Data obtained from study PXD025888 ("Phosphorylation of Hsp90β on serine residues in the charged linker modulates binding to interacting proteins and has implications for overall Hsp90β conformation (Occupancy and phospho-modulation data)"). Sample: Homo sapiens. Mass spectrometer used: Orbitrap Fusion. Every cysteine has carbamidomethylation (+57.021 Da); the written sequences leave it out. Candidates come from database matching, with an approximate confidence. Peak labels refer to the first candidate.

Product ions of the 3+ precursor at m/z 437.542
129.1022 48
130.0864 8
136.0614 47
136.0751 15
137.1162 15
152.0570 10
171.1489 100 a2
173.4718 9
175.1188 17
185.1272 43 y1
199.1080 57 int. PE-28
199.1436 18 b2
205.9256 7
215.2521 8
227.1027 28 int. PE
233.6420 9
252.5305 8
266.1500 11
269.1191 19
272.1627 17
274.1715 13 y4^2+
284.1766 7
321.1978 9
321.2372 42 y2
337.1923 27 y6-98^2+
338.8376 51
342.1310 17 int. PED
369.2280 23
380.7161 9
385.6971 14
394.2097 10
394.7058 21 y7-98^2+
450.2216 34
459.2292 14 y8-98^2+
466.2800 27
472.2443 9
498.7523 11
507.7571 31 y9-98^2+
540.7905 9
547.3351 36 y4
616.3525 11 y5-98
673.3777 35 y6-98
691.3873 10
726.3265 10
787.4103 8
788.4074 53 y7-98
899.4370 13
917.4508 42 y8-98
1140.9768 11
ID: VVPEDGS[Phospho]PEK[Label:13C(6)15N(2)]R[Label:13C(6)15N(4)]
Conf.: 99%
Modified residues: phosphorylation on S7, a heavy SILAC label on K10 and a heavy SILAC label on R11
Monoisotopic mass: 1309.6034 Da
Protein match: A-kinase anchor protein 17A (AKAP17A, Q02040)
Protein positions: 531-541